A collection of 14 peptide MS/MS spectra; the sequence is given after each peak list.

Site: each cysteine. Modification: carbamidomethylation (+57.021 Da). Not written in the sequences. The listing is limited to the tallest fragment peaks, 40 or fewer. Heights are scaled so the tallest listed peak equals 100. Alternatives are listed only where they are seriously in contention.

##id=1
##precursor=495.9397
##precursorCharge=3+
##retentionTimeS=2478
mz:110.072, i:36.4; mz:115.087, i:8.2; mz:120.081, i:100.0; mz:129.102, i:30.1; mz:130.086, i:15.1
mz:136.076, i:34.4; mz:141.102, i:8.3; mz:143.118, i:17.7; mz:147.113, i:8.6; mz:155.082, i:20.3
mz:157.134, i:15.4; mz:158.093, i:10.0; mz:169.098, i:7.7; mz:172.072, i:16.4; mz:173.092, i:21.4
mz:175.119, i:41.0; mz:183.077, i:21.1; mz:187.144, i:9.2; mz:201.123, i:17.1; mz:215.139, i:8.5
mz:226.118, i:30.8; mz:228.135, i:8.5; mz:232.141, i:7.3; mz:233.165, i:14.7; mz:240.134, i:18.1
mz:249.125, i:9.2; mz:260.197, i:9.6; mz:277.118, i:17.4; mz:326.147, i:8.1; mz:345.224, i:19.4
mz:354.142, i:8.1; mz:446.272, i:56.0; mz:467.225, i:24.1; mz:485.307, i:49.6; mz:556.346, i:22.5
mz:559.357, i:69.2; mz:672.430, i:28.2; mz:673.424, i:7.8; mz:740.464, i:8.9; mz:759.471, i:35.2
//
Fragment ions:
| m/z | ion |
|---|---|
| 175.12 | y1 |
| 232.14 | y2 |
| 345.22 | y3 |
| 446.27 | y4 |
| 559.36 | y5 |
| 759.47 | y7 |
| 158.09 | y1-NH3 |
| 183.08 | b2-H2O |
| 354.14 | b4-H2O |
| 467.23 | b5-H2O |
| 173.09 | a2 |
Call: EAGNINQSLLTLGR
P(correct): 99%
Calculated mass: 1484.7947 Da; Protein match: Kinesin-like protein KIF11 (KIF11, P52732); Residues: 284-297; Taxon: Homo sapiens; Residues whose order the peaks leave open: E1-Q7, S8-L9

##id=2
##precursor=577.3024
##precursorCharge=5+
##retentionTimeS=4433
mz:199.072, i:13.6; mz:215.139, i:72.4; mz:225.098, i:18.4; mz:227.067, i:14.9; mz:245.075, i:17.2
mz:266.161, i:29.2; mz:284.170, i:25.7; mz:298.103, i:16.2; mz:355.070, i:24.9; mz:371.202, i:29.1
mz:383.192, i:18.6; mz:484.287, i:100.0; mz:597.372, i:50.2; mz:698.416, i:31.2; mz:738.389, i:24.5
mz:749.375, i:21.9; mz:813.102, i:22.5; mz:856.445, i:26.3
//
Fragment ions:
| m/z | ion |
|---|---|
| 284.17 | y2 |
| 371.20 | y3 |
| 484.29 | y4 |
| 597.37 | y5 |
| 698.42 | y6 |
| 245.08 | b2 |
| 266.16 | y2-H2O |
| 227.07 | b2-H2O |
| 298.10 | b3-H2O |
| 215.14 | int(LT) |
| 225.10 | int(SH) |
Call: EDALELTEKLDQDWKEIQTLLSHK
P(correct): 90%
Calculated mass: 2881.4709 Da; Protein match: Nucleolar protein 14 (NOP14, P78316); Residues: 212-235; Taxon: Homo sapiens; Residues whose order the peaks leave open: E1-D2, A3-Q18, H23-K24

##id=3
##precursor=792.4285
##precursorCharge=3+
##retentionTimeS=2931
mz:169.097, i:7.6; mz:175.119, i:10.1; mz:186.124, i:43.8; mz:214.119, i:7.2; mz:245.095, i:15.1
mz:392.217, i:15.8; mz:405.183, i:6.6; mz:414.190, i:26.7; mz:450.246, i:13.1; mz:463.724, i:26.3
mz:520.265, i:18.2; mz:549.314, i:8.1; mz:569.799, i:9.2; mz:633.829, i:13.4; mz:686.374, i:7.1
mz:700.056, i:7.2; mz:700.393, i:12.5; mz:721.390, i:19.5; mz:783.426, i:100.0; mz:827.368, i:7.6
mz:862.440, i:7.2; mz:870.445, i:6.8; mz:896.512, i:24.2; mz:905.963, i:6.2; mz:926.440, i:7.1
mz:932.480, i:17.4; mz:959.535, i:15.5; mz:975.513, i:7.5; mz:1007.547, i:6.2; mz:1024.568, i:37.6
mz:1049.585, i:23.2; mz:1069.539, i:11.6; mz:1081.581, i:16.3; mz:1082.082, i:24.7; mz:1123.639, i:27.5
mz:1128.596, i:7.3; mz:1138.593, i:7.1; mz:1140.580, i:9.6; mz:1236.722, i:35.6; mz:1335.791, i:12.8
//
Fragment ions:
| m/z | ion |
|---|---|
| 175.12 | y1 |
| 450.25 | y3 |
| 549.31 | y4 |
| 686.37 | y5 |
| 783.43 | y6 |
| 392.22 | y6^2 |
| 896.51 | y7 |
| 1024.57 | y8 |
| 1123.64 | y9 |
| 1236.72 | y10 |
| 1335.79 | y11 |
| 959.54 | y17^2 |
| 1081.58 | y19^2 |
| 721.39 | y19^3 |
| 214.12 | b2 |
| 1007.55 | y8-NH3 |
| 1049.59 | y19-CH4SO^2 |
| 186.12 | a2 |
| 245.10 | int(PM(+15.99)) |
| 1082.08 | y19^2 M+1 |
Call: NVPM(+15.99)TGSISHVLVQLPHVFQR
P(correct): 99%
Calculated mass: 2374.2580 Da; Protein match: U3 small nucleolar RNA-associated protein 25 homolog (UTP25, Q68CQ4); Residues: 561-581; Taxon: Homo sapiens; Residues whose order the peaks leave open: N1-V2, P3-M4, T5-H10, F19-Q20

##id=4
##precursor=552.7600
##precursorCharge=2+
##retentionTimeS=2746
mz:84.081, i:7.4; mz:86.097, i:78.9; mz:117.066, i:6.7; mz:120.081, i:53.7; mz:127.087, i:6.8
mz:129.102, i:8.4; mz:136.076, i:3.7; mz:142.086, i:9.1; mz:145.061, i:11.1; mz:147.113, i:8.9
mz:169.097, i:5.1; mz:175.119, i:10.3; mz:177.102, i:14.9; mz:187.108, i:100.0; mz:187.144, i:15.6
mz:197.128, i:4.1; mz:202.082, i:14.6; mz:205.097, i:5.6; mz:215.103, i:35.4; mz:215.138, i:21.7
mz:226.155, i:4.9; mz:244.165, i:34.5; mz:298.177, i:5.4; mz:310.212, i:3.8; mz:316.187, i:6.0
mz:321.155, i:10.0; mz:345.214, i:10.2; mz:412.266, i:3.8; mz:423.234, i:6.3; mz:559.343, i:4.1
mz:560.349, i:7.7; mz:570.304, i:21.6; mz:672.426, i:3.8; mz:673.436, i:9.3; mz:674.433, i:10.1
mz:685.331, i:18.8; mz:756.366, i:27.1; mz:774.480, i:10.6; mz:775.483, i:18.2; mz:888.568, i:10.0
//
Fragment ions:
| m/z | ion |
|---|---|
| 175.12 | y1 |
| 423.23 | y3 |
| 570.30 | y4 |
| 685.33 | y5 |
| 756.37 | y6 |
| 145.06 | b2 |
| 202.08 | b3 |
| 117.07 | a2 |
| 120.08 | imm F |
Call: SGGFADFFTR
P(correct): 99%
Calculated mass: 1103.5036 Da; Protein match: TBC1 domain family member 12 (TBC1D12, O60347); Residues: 315-324; Taxon: Homo sapiens; Residues whose order the peaks leave open: S1-G2, F8-T9

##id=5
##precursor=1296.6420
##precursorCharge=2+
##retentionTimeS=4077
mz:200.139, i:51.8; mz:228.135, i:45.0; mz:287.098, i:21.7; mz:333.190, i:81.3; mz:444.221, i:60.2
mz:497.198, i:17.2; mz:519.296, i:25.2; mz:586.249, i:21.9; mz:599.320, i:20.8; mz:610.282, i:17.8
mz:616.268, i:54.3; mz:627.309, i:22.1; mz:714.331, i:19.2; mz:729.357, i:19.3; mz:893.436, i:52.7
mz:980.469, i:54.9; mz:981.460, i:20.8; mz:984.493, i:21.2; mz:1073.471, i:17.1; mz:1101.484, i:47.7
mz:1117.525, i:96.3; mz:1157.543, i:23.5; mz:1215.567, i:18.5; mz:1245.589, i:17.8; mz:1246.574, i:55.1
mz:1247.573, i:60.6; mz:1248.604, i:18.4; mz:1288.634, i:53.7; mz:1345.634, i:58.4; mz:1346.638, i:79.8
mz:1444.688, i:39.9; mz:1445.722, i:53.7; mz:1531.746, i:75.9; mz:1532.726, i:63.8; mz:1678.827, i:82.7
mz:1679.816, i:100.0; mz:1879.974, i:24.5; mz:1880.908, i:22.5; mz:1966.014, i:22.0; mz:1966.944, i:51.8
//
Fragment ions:
| m/z | ion |
|---|---|
| 333.19 | y2 |
| 519.30 | y4 |
| 893.44 | y8 |
| 980.47 | y9 |
| 1117.53 | y10 |
| 1246.57 | y11 |
| 1345.63 | y12 |
| 1444.69 | y13 |
| 1531.75 | y14 |
| 1678.83 | y15 |
| 228.14 | b2 |
| 627.31 | b6 |
| 714.33 | b7 |
| 497.20 | b5-NH3 |
| 610.28 | b6-NH3 |
| 200.14 | a2 |
| 287.10 | int(NDG) |
| 1247.57 | y11 M+1 |
| 1346.64 | y12 M+1 |
Call: NINDGLSSLFSVVEHSGSTESVWK
P(correct): 90%
Calculated mass: 2591.2504 Da; Protein match: Microtubule cross-linking factor 2 (MTCL2, O94964); Residues: 1487-1510; Taxon: Homo sapiens; Residues whose order the peaks leave open: N1-I2, N3-L6, S8-L9, G17-E20, S21-V22, W23-K24

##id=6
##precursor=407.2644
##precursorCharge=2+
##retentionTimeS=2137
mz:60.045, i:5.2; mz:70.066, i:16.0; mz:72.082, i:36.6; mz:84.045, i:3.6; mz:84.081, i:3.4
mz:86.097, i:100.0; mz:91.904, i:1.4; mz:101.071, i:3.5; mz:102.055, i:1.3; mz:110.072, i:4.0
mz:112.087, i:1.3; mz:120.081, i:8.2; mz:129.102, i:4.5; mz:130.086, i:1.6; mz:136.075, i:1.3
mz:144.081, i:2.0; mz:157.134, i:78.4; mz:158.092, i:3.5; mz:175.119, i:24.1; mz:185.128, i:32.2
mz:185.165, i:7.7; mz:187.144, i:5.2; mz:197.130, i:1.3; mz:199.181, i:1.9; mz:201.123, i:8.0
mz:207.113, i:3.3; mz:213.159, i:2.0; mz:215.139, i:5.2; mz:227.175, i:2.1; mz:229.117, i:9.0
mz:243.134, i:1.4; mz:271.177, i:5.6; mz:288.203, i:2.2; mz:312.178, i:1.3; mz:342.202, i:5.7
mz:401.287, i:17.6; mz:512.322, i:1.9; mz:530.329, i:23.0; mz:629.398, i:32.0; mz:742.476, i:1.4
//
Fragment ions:
| m/z | ion |
|---|---|
| 175.12 | y1 |
| 288.20 | y2 |
| 401.29 | y3 |
| 530.33 | y4 |
| 629.40 | y5 |
| 742.48 | y6 |
| 185.13 | b2 |
| 158.09 | y1-NH3 |
| 271.18 | y2-NH3 |
| 512.32 | y4-H2O |
| 157.13 | a2 |
| 185.17 | int(LV-CO) |
| 199.18 | int(LL-CO) |
| 201.12 | int(VE-CO) |
| 213.16 | int(LV) |
| 215.14 | int(EL-CO) |
| 227.18 | int(LL) |
| 229.12 | int(VE) |
| 243.13 | int(EL) |
| 342.20 | int(LVE) |
| 72.08 | imm V |
| 84.05 | imm E-H2O |
| 86.10 | imm L/I |
| 102.06 | imm E |
| 112.09 | imm R-NH3 |
Call: ALVELLR
P(correct): 99%
Calculated mass: 812.5120 Da; Protein match: Rho guanine nucleotide exchange factor 2 (ARHGEF2, Q92974); Residues: 603-609; Taxon: Homo sapiens; Residues whose order the peaks leave open: none

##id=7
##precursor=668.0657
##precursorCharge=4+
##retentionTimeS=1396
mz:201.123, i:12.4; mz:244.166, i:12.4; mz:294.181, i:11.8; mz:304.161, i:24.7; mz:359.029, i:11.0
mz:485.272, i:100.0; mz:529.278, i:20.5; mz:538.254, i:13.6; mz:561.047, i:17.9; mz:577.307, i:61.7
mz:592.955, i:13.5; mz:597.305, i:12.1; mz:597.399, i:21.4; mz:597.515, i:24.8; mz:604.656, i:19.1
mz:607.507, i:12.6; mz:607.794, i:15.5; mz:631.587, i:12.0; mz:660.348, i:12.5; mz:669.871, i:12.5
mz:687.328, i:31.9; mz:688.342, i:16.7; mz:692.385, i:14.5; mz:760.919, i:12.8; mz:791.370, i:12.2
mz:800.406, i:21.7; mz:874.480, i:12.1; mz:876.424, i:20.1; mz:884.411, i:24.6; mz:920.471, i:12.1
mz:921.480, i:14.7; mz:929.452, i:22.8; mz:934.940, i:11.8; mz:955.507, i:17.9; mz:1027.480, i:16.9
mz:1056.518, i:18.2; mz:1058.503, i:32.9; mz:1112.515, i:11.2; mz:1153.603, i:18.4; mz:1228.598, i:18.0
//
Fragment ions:
| m/z | ion |
|---|---|
| 244.17 | y2 |
| 485.27 | y5 |
| 687.33 | y7 |
| 800.41 | y8 |
| 929.45 | y9 |
| 1058.50 | y10 |
| 1228.60 | y12 |
| 876.42 | y16^2 |
| 201.12 | b2 |
Call: LSTEQCQAHEEKGIEELSDPSGPK
P(correct): 90%
Calculated mass: 2668.2286 Da; Protein match: Ribosomal protein S6 kinase delta-1 (RPS6KC1, Q96S38); Residues: 736-759; Taxon: Homo sapiens; Residues whose order the peaks leave open: L1-S2, T3-A8, H9-K12, G13-I14, S18-D19, P20-G22, P23-K24

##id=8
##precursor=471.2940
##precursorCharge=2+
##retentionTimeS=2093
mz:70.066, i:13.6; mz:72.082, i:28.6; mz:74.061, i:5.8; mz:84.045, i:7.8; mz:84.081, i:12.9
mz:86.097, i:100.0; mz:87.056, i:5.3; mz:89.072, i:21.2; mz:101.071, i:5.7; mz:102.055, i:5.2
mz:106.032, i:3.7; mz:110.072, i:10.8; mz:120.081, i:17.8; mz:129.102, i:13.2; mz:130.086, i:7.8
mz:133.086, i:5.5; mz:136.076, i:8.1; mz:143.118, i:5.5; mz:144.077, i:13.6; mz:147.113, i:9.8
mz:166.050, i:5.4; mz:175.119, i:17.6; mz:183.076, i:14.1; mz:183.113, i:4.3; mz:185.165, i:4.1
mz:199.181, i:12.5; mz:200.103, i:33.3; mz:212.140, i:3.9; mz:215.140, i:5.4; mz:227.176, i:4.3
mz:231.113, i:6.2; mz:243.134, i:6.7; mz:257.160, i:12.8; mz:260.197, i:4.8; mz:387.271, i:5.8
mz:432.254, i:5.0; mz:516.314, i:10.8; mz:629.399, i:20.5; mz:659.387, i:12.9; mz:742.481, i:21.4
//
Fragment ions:
| m/z | ion |
|---|---|
| 175.12 | y1 |
| 387.27 | y3 |
| 516.31 | y4 |
| 629.40 | y5 |
| 742.48 | y6 |
| 200.10 | b2 |
| 183.08 | b2-NH3 |
| 199.18 | int(IL-CO) |
| 215.14 | int(LE-CO) |
| 227.18 | int(IL) |
| 243.13 | int(LE) |
| 72.08 | imm V |
| 84.05 | imm E-H2O |
| 86.10 | imm L/I |
| 101.07 | imm Q |
| 102.06 | imm E |
Call: AQILEVLR
P(correct): 99%
Calculated mass: 940.5706 Da; Protein match: Nck-associated protein 5-like (NCKAP5L, Q9HCH0); Residues: 188-195; Taxon: Homo sapiens; Residues whose order the peaks leave open: A1-Q2, V6-L7

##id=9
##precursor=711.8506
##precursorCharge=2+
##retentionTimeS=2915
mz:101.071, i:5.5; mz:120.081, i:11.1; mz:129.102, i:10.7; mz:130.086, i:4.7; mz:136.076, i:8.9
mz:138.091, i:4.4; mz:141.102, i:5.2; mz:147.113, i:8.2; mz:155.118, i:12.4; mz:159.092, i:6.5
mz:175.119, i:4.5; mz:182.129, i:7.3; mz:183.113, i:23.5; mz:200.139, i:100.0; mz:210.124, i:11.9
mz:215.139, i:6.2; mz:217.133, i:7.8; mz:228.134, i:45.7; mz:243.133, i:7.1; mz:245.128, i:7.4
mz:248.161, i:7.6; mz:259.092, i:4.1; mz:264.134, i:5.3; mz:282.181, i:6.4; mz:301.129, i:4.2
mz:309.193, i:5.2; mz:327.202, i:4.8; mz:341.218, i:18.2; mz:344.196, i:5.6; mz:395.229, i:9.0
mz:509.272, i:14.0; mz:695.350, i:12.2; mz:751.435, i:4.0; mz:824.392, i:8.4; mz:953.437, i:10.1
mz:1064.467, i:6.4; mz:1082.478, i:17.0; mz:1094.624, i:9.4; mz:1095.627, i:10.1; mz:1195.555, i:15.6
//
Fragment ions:
| m/z | ion |
|---|---|
| 147.11 | y1 |
| 248.16 | y2 |
| 395.23 | y3 |
| 509.27 | y4 |
| 695.35 | y5 |
| 824.39 | y6 |
| 953.44 | y7 |
| 1082.48 | y8 |
| 1195.56 | y9 |
| 228.13 | b2 |
| 341.22 | b3 |
| 129.10 | y1-H2O |
| 130.09 | y1-NH3 |
| 1064.47 | y8-H2O |
| 210.12 | b2-H2O |
| 200.14 | a2 |
| 215.14 | int(LE-CO) |
| 243.13 | int(LE) |
| 259.09 | int(EE) |
| 301.13 | int(WN) |
| 120.08 | imm F |
| 159.09 | imm W |
Call: NLLEEEWNFTK
P(correct): 99%
Calculated mass: 1421.6827 Da; Protein match: Mitogen-activated protein kinase kinase kinase 4 (MAP3K4, Q9Y6R4); Residues: 724-734; Taxon: Homo sapiens; Residues whose order the peaks leave open: N1-L2

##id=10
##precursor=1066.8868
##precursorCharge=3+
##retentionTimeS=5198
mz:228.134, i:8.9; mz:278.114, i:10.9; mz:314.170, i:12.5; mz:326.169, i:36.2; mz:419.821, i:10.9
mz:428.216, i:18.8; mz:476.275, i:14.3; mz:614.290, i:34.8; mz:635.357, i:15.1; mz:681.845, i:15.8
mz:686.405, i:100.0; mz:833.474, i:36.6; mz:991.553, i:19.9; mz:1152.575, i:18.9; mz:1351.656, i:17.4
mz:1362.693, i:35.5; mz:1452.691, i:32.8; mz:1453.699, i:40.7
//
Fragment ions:
| m/z | ion |
|---|---|
| 476.28 | y4 |
| 686.41 | y6 |
| 833.47 | y7 |
| 991.55 | y9 |
| 1351.66 | y12 |
| 1452.69 | y13 |
| 314.17 | b3 |
| 428.22 | b4 |
| 614.29 | b5 |
| 1362.69 | b12 |
| 681.85 | b12^2 |
| 228.13 | int(LN) |
| 278.11 | int(YGG) |
| 326.17 | int(PID) |
| 1453.70 | y13 M+1 |
Call: (+42.01)-SALNWKPFVYGGLASITAECGTFPIDLTK
P(correct): 90%
Calculated mass: 3197.6107 Da; Protein match: Kidney mitochondrial carrier protein 1 (SLC25A30, Q5SVS4); Residues: 2-30; Taxon: Homo sapiens; Residues whose order the peaks leave open: S1-L3, K6-G12, L13-I16, A18-C20, G21-T22, P24-I25, D26-K29

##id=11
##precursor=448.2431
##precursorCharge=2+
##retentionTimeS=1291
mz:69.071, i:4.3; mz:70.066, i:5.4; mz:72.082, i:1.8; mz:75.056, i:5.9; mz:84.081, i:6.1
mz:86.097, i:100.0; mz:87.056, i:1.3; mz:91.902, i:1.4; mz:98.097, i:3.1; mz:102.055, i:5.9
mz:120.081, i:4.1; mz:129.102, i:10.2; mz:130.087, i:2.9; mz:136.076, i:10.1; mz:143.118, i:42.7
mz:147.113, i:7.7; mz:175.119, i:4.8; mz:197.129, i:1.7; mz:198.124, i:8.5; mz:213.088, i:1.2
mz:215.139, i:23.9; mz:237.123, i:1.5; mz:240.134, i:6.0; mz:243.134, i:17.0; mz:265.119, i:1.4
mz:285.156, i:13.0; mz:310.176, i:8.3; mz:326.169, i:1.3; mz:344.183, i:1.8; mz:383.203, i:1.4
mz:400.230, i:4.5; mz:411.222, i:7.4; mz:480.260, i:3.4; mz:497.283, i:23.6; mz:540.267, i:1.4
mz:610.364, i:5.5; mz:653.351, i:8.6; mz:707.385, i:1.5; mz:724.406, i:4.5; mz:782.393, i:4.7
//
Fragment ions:
| m/z | ion |
|---|---|
| 147.11 | y1 |
| 310.18 | y2 |
| 411.22 | y3 |
| 540.27 | y4 |
| 653.35 | y5 |
| 782.39 | y6 |
| 243.13 | b2 |
| 129.10 | y1-H2O |
| 130.09 | y1-NH3 |
| 215.14 | a2 |
| 237.12 | int(TY-CO) |
| 265.12 | int(TY) |
| 326.17 | int(LET-H2O) |
| 344.18 | int(LET) |
| 84.08 | imm K-NH3 |
| 86.10 | imm L/I |
| 102.06 | imm E |
| 136.08 | imm Y |
Call: IELETYK
P(correct): 99%
Calculated mass: 894.4698 Da; Protein match: Coiled-coil domain-containing protein 6 (CCDC6, Q16204); Residues: 75-81; Taxon: Homo sapiens; Residues whose order the peaks leave open: none

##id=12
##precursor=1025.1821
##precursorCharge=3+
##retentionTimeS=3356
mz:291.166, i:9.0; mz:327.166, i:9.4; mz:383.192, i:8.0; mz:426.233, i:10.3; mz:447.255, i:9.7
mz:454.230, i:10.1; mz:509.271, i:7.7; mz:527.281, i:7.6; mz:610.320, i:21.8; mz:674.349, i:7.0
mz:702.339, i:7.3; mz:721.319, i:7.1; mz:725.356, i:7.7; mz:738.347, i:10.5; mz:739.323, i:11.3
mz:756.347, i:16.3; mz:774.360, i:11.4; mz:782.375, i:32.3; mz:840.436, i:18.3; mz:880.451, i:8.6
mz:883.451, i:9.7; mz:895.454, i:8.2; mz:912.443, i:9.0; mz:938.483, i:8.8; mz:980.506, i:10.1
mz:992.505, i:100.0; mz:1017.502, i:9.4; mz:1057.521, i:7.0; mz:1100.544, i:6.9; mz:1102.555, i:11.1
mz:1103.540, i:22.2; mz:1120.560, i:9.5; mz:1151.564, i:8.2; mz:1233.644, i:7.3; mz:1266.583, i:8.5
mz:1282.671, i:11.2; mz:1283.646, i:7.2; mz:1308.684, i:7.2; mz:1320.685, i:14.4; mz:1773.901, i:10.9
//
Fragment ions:
| m/z | ion |
|---|---|
| 291.17 | y3 |
| 447.26 | y5 |
| 610.32 | y6 |
| 725.36 | y7 |
| 782.38 | y8 |
| 895.45 | y9 |
| 992.51 | y10 |
| 1120.56 | y11 |
| 1233.64 | y12 |
| 1320.69 | y13 |
| 1773.90 | y17 |
| 774.36 | b8 |
| 1102.56 | y11-H2O |
| 1103.54 | y11-NH3 |
| 756.35 | b8-H2O |
| 327.17 | int(PSAA) |
| 383.19 | int(PLGD) |
| 426.23 | int(TPLN) |
| 454.23 | int(PLNE) |
| 527.28 | int(PSAAVT) |
Call: SNTPTSSVPSAAVTPLNESLQPLGDYGVGSK
P(correct): 90%
Calculated mass: 3072.5251 Da; Protein match: C-Jun-amino-terminal kinase-interacting protein 3 (MAPK8IP3, Q9UPT6); Residues: 273-303; Taxon: Homo sapiens; Residues whose order the peaks leave open: S1-V8, P9-T14, P15-E18, G27-V28, G29-K31

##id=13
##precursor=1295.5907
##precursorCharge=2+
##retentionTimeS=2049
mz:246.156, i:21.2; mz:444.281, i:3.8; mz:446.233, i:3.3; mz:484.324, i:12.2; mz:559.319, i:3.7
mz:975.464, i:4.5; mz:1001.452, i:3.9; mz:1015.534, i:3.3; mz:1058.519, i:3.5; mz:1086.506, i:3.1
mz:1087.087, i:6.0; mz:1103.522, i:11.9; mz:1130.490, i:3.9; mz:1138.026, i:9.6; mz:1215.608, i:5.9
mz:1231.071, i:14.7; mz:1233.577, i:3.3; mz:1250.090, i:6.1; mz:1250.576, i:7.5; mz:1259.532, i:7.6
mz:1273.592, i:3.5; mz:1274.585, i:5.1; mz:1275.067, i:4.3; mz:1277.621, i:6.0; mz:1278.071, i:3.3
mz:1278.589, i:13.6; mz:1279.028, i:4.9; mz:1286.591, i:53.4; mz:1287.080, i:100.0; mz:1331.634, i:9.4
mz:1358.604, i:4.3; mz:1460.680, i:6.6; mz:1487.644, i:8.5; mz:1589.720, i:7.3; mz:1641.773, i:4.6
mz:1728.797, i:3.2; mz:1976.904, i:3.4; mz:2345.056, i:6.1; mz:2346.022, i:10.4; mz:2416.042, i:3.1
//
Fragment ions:
| m/z | ion |
|---|---|
| 246.16 | y2 |
| 446.23 | y4 |
| 559.32 | y5 |
| 975.46 | y8 |
| 1103.52 | y9 |
| 1331.63 | y11 |
| 1460.68 | y12 |
| 1589.72 | y13 |
| 1138.03 | y18^2 |
| 1231.07 | y20^2 |
| 1001.45 | b8 |
| 1130.49 | b9 |
| 1259.53 | b10 |
| 1358.60 | b11 |
| 1487.64 | b12 |
| 2416.04 | b20 |
| 1086.51 | y9-NH3 |
| 1728.80 | y14-NH3 |
| 1286.59 | precursor-H2O^2 |
| 1287.08 | precursor-NH3^2 |
Call: EGECQQLREEVEQCQQLAEAR
P(correct): 99%
Calculated mass: 2589.1548 Da; Protein match: FYVE and coiled-coil domain-containing protein 1 (FYCO1, Q9BQS8); Residues: 706-726; Taxon: Homo sapiens; Residues whose order the peaks leave open: G2-E3, C4-R8, C14-Q16, A18-E19

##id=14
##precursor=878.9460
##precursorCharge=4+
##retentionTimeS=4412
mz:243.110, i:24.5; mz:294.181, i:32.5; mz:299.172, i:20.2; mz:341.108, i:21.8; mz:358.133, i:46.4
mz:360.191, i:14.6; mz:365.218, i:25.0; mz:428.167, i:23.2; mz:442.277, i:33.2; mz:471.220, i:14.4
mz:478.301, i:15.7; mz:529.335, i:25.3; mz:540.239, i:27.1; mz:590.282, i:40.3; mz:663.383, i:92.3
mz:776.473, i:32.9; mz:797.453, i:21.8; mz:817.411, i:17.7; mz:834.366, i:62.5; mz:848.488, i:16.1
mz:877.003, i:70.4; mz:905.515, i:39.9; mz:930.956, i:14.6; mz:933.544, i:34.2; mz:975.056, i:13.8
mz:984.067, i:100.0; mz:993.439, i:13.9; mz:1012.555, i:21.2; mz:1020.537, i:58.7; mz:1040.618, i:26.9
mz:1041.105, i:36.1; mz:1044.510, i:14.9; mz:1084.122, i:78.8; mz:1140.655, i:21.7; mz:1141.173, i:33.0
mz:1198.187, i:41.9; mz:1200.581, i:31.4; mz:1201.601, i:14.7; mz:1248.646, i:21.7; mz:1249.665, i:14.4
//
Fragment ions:
| m/z | ion |
|---|---|
| 294.18 | y2 |
| 365.22 | y3 |
| 478.30 | y4 |
| 663.38 | y6 |
| 776.47 | y7 |
| 905.52 | y8 |
| 1020.54 | y9 |
| 1248.65 | y11 |
| 590.28 | b5 |
| 834.37 | b7 |
| 1044.51 | b9 |
| 930.96 | b16^2 |
| 299.17 | int(IGQ) |
| 360.19 | int(PVY) |
Call: IPYSEPM(+15.99)PLSFEEKPVYIQDLDEIGQLAFK
P(correct): 90%
Calculated mass: 3511.7473 Da; Protein match: Activating signal cointegrator 1 complex subunit 3 (ASCC3, Q8N3C0); Residues: 443-472; Taxon: Homo sapiens; Residues whose order the peaks leave open: I1-E5, P6-M7, P8-L9, S10-V16, Y17-Q19, D20-L21, G25-Q26, F29-K30

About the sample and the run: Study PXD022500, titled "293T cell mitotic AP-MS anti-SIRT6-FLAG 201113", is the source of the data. Sampled organism(s): Homo sapiens. The study asks how SIRT6 and the anaphase-promoting complex (APC/C) regulate each other during mitosis. HEK293T cells stably expressing FLAG-tagged SIRT6 or an empty vector were arrested in mitosis with paclitaxel, and anti-FLAG immunoprecipitates were analysed by affinity purification mass spectrometry to find SIRT6 interaction partners. Recorded for this sample: strain: HEK293T; material: cells; treatment: paclitaxel (mitotic arrest); time: mitosis; medium: DMEM with 10% fetal bovine serum; extract: anti-FLAG immunoprecipitation, in-gel digest. The digesting enzyme was trypsin. Data were collected with HCD fragmentation on Q Exactive HF.